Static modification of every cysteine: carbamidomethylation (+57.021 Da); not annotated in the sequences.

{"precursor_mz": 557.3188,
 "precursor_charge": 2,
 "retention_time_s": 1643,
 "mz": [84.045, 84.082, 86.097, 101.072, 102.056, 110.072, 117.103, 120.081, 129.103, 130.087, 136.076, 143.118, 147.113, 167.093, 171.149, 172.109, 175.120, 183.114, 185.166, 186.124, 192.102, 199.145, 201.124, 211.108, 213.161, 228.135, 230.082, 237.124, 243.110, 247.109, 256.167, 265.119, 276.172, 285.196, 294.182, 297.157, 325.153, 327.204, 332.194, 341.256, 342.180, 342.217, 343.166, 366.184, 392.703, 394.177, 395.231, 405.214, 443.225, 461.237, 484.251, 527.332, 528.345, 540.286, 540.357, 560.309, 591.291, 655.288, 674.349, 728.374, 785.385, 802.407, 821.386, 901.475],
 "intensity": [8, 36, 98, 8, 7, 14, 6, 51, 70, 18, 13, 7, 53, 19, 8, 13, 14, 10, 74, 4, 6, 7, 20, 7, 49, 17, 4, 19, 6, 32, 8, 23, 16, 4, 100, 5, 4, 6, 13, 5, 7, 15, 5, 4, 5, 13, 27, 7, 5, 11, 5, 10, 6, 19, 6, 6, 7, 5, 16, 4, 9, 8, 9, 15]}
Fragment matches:
- y_1, 147.113
- y_3, 332.194
- y_4, 461.237
- y_5, 560.309
- y_6, 674.349
- y_7, 802.407
- y_8, 901.475
- b_2, 213.161
- y_1-18, 129.103
- y_1-17, 130.087
- y_2-17, 201.124
- y_4-18, 443.225
- y_7-17, 785.385
- y_7-18(2+), 392.703
- a_2, 185.166
- internal VVQ, 327.204
- internal VQN, 342.180
- imm. E-18, 84.045
- imm. K-17, 84.082
- imm. L/I, 86.097
- imm. Q, 101.072
- imm. E, 102.056
Peptide candidates:
1. IVVQNVENAK: confident
Mods: none
Formula: C48H84N14O16
Matched intensity: 49%
Cleavages seen: 7 of 9
Order not fixed by the main ion series: I1-V2, N8-A9

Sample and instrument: The study covers Candidatus Kuenenia stuttgartensis and Candidatus Brocadia sapporoensis. Experimental condition: material: enrichment culture biomass. Digest: trypsin. Which instrument and fragmentation? Q Exactive and HCD.